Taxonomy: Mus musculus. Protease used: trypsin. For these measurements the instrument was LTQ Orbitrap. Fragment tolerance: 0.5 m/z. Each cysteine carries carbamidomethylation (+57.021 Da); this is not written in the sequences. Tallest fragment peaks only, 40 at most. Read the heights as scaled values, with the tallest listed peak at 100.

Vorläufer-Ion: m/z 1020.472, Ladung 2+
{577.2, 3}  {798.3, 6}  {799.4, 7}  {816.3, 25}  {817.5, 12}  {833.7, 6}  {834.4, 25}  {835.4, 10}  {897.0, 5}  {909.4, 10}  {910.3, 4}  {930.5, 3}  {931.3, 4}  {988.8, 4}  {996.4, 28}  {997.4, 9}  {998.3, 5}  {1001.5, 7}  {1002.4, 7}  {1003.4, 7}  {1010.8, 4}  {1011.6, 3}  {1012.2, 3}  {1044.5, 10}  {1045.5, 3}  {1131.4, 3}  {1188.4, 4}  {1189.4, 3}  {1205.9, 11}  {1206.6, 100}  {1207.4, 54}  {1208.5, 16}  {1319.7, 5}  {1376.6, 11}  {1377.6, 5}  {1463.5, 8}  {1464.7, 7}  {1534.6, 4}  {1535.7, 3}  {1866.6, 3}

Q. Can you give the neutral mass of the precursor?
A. The neutral mass is 2038.929 Da, from (m/z − 1.00728) × 2.

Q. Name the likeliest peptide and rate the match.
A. TFQEASGLPISGQM(ox)DDATR (confidence 0.99)

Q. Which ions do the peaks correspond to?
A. 816.3: b8-H2O, 834.4: b8, 909.4: y8, 910.3: y8 isotope, 931.3: b9, 996.4: y9, 997.4: y9 isotope, 1044.5: b10, 1045.5: b10 isotope, 1131.4: b11, 1206.6: y11, 1207.4: y11 isotope, 1319.7: y12, 1376.6: y13, 1377.6: y13 isotope, 1534.6: y15, 1535.7: y15 isotope